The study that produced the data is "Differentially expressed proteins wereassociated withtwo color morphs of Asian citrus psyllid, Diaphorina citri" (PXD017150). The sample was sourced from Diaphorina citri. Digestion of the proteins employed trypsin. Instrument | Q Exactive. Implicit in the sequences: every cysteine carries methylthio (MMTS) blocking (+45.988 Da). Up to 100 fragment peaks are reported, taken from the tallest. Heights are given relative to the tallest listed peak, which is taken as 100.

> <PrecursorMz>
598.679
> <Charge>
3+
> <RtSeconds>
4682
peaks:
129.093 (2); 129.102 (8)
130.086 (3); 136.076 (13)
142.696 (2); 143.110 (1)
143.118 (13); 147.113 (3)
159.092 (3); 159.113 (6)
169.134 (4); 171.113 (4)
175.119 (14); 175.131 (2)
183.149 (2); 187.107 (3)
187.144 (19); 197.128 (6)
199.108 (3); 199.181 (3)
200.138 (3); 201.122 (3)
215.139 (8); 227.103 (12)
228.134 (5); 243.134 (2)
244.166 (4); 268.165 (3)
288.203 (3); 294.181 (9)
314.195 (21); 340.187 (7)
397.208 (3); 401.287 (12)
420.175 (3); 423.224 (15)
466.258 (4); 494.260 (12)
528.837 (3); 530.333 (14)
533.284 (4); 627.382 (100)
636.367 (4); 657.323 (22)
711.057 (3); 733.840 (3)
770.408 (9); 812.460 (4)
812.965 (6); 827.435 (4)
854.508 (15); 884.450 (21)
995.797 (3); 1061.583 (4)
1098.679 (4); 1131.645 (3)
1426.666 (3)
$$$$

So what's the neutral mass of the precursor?
The value is 1793.015 Da, the product of (m/z − 1.00728) and 3.

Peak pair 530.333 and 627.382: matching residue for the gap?
The match is proline (P): gap 97.049, residue mass 97.053.

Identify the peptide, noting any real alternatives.
GLPPVEAYLNIPEIIR
Conf.: 0.99
Next best: none in contention

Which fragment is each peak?
136.08: imm. Y, 143.12: a2, 169.13: int PV-CO, 171.11: b2, 175.12: y1, 197.13: int PV, 199.11: int PE-CO, 200.14: int LN-CO, 215.14: int EI-CO, 227.10: int PE, 228.13: int LN, 243.13: int EI, 268.17: b3, 288.20: y2, 294.18: int PPV, 314.20: y5++, 340.19: int IPE, 397.21: int PVEA, 401.29: y3, 423.22: int PPVE, 494.26: int PPVEA, 530.33: y4, 627.38: y5, 657.32: int PPVEAY, 812.46: y14++, 812.97: y14++ isotope, 827.44: b8, 854.51: y7

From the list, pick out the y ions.
y1, y2, y3, y4, y5, y7 and y14.